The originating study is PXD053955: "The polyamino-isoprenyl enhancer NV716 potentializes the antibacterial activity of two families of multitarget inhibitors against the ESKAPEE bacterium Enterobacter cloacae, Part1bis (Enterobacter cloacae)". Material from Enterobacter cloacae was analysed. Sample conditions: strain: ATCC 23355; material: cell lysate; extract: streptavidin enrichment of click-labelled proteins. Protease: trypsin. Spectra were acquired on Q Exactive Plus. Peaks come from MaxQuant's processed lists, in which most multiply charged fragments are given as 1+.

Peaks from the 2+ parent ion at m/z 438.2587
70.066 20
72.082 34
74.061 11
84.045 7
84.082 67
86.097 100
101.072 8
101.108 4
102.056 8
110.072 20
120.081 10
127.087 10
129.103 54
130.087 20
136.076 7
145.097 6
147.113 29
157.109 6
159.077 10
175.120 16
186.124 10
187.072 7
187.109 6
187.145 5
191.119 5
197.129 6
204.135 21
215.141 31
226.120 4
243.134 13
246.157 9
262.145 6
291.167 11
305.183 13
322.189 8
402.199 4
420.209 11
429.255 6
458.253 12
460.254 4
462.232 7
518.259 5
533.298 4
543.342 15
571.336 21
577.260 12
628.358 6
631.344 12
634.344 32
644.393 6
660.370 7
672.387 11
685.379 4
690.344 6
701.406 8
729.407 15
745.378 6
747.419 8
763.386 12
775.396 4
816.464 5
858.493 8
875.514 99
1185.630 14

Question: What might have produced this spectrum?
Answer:
1. RPFGITGK, almost certain, 98%

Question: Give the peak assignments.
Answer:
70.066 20 imm(P)
72.082 34 none
74.061 11 imm(T)
84.045 7 none
84.082 67 imm(K-NH3)
86.097 100 imm(L/I)
101.072 8 none
101.108 4 imm(K)
102.056 8 none
110.072 20 none
120.081 10 imm(F)
127.087 10 none
129.103 54 y1-H2O
130.087 20 y1-NH3
136.076 7 none
145.097 6 none
147.113 29 y1
157.109 6 none
159.077 10 none
175.120 16 none
186.124 10 y2-H2O
187.072 7 none
187.109 6 y2-NH3
187.145 5 none
191.119 5 none
197.129 6 none
204.135 21 y2
215.141 31 none
226.120 4 none
243.134 13 none
246.157 9 none
262.145 6 none
291.167 11 none
305.183 13 y3
322.189 8 none
402.199 4 none
420.209 11 none
429.255 6 parent-H2O++
458.253 12 b4
460.254 4 none
462.232 7 none
518.259 5 none
533.298 4 none
543.342 15 a5
571.336 21 b5
577.260 12 none
628.358 6 none
631.344 12 none
634.344 32 none
644.393 6 a6
660.370 7 none
672.387 11 b6
685.379 4 none
690.344 6 none
701.406 8 y7-H2O
729.407 15 b7
745.378 6 none
747.419 8 none
763.386 12 none
775.396 4 none
816.464 5 none
858.493 8 none
875.514 99 parent
1185.630 14 none

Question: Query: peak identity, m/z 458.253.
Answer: m/z 458.253 represents b4, namely the first 4 residues (RPFG), charge 1+.

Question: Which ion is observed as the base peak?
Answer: m/z 86.097 is due to imm(L/I), that is, the immonium ion of leucine or isoleucine.

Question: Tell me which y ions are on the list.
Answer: y1, y2 and y3.